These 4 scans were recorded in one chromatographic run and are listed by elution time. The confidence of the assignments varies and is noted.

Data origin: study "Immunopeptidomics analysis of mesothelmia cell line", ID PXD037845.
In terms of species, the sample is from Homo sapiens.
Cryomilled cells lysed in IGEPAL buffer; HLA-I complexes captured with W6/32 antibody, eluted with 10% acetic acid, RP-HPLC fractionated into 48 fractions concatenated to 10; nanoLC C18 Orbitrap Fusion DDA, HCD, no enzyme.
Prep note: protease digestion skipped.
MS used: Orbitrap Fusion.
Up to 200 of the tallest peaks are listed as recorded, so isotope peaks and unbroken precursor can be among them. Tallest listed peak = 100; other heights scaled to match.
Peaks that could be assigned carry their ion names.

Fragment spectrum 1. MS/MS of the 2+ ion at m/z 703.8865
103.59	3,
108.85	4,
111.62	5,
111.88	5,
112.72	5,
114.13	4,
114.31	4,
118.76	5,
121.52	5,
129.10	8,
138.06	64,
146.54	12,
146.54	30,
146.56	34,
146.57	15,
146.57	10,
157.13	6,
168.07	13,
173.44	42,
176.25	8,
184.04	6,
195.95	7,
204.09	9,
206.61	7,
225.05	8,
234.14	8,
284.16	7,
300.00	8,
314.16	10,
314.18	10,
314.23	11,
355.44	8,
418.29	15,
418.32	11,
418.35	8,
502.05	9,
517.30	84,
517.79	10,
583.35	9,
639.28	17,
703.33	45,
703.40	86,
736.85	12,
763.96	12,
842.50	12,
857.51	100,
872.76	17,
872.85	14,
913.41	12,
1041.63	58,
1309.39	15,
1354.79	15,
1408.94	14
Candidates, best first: none found

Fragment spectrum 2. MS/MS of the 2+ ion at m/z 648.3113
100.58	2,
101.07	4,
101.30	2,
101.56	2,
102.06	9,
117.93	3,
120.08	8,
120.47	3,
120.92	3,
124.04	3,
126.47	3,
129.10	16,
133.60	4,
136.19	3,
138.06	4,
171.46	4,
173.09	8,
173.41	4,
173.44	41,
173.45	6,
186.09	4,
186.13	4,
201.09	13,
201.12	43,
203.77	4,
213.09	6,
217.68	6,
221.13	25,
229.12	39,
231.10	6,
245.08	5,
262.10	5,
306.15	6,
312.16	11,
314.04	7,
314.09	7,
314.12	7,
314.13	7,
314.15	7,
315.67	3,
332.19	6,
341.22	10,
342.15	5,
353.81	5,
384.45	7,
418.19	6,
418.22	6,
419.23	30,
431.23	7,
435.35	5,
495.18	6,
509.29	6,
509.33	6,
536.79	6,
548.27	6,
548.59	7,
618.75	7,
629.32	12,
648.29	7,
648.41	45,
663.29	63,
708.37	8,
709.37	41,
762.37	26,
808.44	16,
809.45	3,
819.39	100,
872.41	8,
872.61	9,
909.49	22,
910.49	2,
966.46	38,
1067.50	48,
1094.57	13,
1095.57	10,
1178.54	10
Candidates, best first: no peptide assigned

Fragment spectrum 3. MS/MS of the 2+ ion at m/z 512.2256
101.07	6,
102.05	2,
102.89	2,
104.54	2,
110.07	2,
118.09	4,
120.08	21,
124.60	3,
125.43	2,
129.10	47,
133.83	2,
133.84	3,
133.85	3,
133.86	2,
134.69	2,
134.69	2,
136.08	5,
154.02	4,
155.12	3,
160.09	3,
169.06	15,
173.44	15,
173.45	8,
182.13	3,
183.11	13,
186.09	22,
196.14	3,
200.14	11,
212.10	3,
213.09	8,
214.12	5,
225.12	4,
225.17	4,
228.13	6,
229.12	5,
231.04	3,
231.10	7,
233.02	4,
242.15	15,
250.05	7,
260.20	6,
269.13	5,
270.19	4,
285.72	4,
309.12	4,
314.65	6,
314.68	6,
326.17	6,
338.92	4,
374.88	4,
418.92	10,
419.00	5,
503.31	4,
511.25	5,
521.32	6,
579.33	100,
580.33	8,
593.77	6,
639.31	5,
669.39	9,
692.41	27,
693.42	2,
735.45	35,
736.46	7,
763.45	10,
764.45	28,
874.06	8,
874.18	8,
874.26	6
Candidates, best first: unassigned

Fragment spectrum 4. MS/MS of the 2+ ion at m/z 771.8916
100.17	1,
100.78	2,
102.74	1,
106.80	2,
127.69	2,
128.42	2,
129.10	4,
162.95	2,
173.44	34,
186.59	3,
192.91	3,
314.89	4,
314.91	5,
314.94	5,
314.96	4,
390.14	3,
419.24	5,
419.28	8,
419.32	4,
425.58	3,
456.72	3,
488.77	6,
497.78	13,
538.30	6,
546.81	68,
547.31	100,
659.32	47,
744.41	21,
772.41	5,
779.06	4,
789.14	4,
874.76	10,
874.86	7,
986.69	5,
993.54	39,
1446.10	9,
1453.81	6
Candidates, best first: no peptide assigned